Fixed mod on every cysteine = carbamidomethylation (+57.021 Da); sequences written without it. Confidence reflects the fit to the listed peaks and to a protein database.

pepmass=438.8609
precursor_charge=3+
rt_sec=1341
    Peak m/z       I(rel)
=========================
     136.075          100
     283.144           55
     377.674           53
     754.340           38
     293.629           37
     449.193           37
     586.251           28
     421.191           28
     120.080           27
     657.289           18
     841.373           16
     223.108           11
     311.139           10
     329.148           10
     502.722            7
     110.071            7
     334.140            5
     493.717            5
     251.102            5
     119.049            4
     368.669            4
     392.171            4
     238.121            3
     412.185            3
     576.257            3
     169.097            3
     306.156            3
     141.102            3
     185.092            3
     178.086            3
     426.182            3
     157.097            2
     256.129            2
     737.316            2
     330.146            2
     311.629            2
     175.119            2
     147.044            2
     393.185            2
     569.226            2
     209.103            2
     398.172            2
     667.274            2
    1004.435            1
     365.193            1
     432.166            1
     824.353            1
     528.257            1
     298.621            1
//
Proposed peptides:
1. YFYSPAHGGCR - 99%
PTMs: only the fixed ones | Elemental formula: C59H79N17O16S | Theoretical neutral mass: 1313.5611 Da | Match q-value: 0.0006 | Protein match: BPTI/Kunitz inhibitor domain-containing protein (A0A0K2V3B3) | Protein positions: 882-892 | Measured neutral mass: 1313.561 Da
Explained peaks:
H immonium: 110.071
F immonium: 120.080
Y immonium: 136.075
int PA-CO: 141.102
int SP-CO: 157.097
int PA: 169.097
y1: 175.119
int SP: 185.092
int AH: 209.103
int YS-CO: 223.108
int SPA-H2O: 238.121
int YS: 251.102
int SPA: 256.129
a2: 283.144
y5²⁺: 293.629
int PAH: 306.156
b2: 311.139
y6²⁺: 329.148
y7²⁺: 377.674
y3: 392.171
int SPAH: 393.185
int FYS: 398.172
y8-H2O²⁺: 412.185
y8²⁺: 421.191
y4-NH3: 432.166
y4: 449.193
y9-H2O²⁺: 493.717
y9²⁺: 502.722
y5-NH3: 569.226
y10²⁺: 576.257
y5: 586.251
y6: 657.289
y7-NH3: 737.316
y7: 754.340
y8-NH3: 824.353
y8: 841.373
y9: 1004.435

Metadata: Species of origin: Lepeophtheirus salmonis. The study characterises major vault protein paralogues in the salmon louse and their expression across tissues. A single gel band at about 100 kDa from cement of adult female lice was analysed by proteomics to identify the protein. The sample: material: cement (egg string material); time: adult female; extract: SDS-PAGE gel band at 100 kDa. The enzyme used for digestion was trypsin. Mass spectrometer: Orbitrap Eclipse. Fragmentation method: HCD.